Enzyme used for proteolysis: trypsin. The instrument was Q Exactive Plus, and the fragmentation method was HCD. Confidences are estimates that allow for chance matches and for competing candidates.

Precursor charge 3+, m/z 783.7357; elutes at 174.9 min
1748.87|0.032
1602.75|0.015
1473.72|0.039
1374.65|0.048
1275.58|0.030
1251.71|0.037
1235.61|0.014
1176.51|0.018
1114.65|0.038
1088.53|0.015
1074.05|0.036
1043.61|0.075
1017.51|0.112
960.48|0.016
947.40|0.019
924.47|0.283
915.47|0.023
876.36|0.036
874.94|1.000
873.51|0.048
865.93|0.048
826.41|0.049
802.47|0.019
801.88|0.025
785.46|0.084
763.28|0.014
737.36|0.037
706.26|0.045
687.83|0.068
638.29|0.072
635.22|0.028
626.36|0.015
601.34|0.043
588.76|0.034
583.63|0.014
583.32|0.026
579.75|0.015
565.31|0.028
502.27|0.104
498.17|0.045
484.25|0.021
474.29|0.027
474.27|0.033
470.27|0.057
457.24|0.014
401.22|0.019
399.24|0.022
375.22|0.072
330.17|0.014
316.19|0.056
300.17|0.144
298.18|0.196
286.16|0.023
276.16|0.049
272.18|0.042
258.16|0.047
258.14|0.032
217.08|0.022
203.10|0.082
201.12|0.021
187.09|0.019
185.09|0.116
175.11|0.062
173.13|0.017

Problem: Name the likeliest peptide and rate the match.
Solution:
- TTLWVPGC[+125.0477]DHAGIATQVVVEK (very strong, 99%)

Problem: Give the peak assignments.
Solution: y2 at 276.16, y3 at 375.22, y4 at 474.29, y7 at 802.47, y8 at 873.51, y10 at 1043.61, y11 at 1114.65, y12 at 1251.71, y12^2+ at 626.36, y15^2+ at 826.41, y16 at 1748.87, y16^2+ at 874.94, y17^2+ at 924.47, y18^2+ at 1017.51, y19^2+ at 1074.05, b2 at 203.10, b3 at 316.19, b4 at 502.27, b5 at 601.34, y2-H2O at 258.14, y16-H2O^2+ at 865.93, y17-H2O^2+ at 915.47, b2-H2O at 185.09, b3-H2O at 298.18, b4-H2O at 484.25, b5-H2O at 583.32, a2 at 175.11, a4 at 474.27, internal-WV-CO at 258.16, internal-LW-CO at 272.18, internal-WV at 286.16, internal-LW at 300.17, internal-LWV at 399.24, internal-TLW at 401.22, internal-PGC[+125.0477]D at 498.17, internal-PGC[+125.0477]DH at 635.22, internal-PGC[+125.0477]DHA at 706.26

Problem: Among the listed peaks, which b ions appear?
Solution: b2, b3, b4 and b5.

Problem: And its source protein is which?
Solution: Valine--tRNA ligase (ValRS, A0A0B4KF06), residues 168 to 188 (other genes whose proteins hold it: 1).

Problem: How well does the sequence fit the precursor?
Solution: The theoretical value, m/z 783.7351, yields a relative error of +0.8 ppm.

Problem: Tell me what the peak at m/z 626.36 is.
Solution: Ion y12^2+ is the peak at m/z 626.36: the last 12 residues (HAGIATQVVVEK), charge 2+.